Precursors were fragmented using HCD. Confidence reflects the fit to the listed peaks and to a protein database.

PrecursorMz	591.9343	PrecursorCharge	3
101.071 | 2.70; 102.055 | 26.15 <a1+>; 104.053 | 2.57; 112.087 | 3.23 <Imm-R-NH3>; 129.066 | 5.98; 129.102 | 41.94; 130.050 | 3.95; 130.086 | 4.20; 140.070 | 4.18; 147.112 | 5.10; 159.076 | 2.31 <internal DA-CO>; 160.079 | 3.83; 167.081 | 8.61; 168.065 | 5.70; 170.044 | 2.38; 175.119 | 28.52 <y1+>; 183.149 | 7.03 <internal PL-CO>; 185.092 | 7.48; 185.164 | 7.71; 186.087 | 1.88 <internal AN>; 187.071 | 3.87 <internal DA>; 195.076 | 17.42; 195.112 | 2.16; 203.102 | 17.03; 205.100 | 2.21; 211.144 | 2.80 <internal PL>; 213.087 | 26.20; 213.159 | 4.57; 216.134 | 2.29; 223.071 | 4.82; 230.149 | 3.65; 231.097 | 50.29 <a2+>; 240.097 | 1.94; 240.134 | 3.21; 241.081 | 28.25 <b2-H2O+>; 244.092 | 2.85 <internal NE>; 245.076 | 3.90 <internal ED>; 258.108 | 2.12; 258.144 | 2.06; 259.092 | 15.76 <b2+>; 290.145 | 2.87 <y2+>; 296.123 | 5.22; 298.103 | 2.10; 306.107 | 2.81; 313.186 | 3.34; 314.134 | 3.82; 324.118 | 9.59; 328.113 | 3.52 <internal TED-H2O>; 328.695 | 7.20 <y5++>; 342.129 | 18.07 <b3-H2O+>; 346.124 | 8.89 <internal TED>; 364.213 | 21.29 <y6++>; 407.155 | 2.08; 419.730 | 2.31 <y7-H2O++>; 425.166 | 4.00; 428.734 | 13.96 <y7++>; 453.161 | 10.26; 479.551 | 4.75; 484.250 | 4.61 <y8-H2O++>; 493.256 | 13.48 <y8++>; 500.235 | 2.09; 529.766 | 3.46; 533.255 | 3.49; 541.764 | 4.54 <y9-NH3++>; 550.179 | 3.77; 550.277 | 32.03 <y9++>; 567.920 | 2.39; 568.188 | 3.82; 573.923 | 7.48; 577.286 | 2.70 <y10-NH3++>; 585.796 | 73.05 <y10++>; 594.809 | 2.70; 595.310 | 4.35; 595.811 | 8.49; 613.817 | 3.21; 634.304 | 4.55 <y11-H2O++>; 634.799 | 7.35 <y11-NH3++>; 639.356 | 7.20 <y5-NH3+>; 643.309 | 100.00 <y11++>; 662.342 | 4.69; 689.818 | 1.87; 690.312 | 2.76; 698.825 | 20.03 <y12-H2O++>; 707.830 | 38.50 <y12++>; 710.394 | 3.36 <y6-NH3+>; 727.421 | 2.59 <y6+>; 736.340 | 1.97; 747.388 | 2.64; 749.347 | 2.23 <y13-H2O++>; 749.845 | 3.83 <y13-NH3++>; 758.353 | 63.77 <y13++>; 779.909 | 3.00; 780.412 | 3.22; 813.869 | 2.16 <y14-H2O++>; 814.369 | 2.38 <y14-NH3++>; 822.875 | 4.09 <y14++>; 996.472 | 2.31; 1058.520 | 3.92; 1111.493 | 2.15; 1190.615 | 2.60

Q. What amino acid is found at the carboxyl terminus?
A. Arginine (R).

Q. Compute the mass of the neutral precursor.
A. 1772.781 Da, the result of (m/z minus 1.00728) times 3.

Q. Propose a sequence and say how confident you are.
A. {"EETEDANEEAPLRDR": "high, 99%"}